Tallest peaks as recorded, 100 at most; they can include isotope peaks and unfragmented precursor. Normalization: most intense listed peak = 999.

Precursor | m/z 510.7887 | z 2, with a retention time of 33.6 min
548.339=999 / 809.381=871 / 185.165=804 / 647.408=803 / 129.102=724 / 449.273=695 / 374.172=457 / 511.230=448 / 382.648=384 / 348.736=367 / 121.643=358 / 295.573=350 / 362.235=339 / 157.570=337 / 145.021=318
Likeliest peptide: [Gln->pyro-Glu]-QYVVVSSKK
ID confidence: 99%
PTMs: cyclisation to pyroglutamate on the N-terminus; Molecular formula: C47H77N11O14; Monoisotopic mass: 1019.5651 Da; Bonds covered: 4 of 8; Source protein: Rho-associated protein kinase 1 (ROCK1, Q13464); Location: 1141-1149; Measured neutral mass: 1019.563 Da; Order not fixed by the main ion series: Q1-V3, S7-K9
Explained peaks: 548.339 (y5); 647.408 (y6); 129.102 (y1-H2O); 449.273 (y4); 374.172 (b3); 362.235 (y3)

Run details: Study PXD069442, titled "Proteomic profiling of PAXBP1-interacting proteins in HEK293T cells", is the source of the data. Sample source (organism): Homo sapiens. The study maps the protein interaction network of the spliceosome assembly factor PAXBP1 in HEK293T cells to understand how it mediates spliceosome assembly and alternative splicing. Recorded for this sample: strain: HEK293T; material: cells; extract: in-gel tryptic digest of gel slices. The proteins had been digested by trypsin. Instrument and fragmentation method: Orbitrap Fusion, HCD.